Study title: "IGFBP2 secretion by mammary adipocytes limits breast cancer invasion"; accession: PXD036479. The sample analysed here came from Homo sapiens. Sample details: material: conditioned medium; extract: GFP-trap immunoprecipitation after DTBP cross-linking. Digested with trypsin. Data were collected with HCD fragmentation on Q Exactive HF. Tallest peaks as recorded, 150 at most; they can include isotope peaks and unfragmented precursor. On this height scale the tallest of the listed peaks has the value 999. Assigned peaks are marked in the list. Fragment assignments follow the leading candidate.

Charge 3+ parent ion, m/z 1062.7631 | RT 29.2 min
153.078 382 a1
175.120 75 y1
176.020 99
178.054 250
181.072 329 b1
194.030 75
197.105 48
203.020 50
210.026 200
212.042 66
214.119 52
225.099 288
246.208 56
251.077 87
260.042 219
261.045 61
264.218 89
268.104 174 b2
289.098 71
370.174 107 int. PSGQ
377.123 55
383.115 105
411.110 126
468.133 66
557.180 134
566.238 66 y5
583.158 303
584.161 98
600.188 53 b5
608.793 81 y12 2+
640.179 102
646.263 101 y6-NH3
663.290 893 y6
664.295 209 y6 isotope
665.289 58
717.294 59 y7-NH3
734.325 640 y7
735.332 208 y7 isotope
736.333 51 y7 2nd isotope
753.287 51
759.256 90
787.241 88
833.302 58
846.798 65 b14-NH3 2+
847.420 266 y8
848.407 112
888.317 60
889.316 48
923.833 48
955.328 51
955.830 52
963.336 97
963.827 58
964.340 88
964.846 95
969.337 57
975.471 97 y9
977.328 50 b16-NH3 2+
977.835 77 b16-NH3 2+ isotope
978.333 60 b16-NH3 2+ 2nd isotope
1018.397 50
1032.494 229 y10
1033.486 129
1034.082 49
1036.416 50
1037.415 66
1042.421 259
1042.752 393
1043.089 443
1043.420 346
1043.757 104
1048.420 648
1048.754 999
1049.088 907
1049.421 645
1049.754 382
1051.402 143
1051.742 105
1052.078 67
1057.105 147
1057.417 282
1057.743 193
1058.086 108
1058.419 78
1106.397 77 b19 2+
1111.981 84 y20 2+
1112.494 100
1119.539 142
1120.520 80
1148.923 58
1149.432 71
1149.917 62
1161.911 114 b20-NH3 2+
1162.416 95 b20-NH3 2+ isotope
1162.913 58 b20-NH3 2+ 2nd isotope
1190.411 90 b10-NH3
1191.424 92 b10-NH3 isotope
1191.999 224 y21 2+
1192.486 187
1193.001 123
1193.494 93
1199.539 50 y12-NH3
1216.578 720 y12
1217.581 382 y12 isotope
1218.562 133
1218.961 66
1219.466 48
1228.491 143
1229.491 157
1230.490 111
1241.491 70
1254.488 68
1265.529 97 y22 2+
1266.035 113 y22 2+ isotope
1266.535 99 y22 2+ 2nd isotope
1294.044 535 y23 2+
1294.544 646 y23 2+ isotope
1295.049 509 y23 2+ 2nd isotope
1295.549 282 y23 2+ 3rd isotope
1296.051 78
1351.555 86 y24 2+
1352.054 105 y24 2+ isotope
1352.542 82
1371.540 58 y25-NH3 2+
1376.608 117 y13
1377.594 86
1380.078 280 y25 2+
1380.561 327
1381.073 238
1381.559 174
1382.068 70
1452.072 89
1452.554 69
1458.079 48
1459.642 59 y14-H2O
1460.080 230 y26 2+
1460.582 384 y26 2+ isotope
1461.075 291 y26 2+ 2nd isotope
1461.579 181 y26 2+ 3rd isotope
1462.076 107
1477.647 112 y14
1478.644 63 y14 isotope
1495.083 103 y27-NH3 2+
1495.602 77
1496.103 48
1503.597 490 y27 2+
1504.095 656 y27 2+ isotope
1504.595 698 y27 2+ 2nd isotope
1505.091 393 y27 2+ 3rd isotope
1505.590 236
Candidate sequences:
* (+43.01)-HSC(+57.02)GDGFC(+57.02)SRPNMC(+57.02)TC(+57.02)PSGQIAPSC(+57.02)GSR [fairly high]
Monoisotopic mass: 3185.2412 Da
Cleavages seen: 18 of 27
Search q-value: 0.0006
Protein: Fibrillin-1 (FBN1, P35555)
Position in protein: 87-114
Neutral mass: 3185.267 Da
Order not shown by the fragments: S9-C14, P17-S18, S24-S27